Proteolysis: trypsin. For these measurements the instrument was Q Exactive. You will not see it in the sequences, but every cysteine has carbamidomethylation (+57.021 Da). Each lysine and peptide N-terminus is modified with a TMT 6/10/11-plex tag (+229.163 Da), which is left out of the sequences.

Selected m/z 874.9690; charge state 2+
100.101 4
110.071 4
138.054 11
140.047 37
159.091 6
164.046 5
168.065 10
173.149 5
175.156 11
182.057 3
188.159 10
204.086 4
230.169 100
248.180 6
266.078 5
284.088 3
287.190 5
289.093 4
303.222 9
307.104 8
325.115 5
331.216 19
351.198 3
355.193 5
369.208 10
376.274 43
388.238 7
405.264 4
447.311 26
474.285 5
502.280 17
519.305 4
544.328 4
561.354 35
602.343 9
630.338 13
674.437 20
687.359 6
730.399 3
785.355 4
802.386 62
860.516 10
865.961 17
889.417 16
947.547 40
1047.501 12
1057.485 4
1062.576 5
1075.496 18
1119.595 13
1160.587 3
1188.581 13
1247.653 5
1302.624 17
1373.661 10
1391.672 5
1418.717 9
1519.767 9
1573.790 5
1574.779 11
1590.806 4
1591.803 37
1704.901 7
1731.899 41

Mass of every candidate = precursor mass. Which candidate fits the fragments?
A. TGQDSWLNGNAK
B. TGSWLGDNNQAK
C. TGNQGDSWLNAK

Option C: TGNQGDSWLNAK.

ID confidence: 99%
Assigned peaks:
376.274  y1
447.311  y2
561.354  y3
674.437  y4
860.516  y5
947.547  y6
1062.576  y7
1119.595  y8
1247.653  y9
1418.717  y11
331.216  b1
388.238  b2
502.280  b3
630.338  b4
687.359  b5
802.386  b6
889.417  b7
1075.496  b8
1188.581  b9
1302.624  b10
1373.661  b11
544.328  y3-NH3
785.355  b6-NH3
1057.485  b8-H2O
303.222  a1
602.343  a4
1047.501  a8
1160.587  a9
865.961  p-H2O^2
159.091  immonium W
230.169  cleaved tag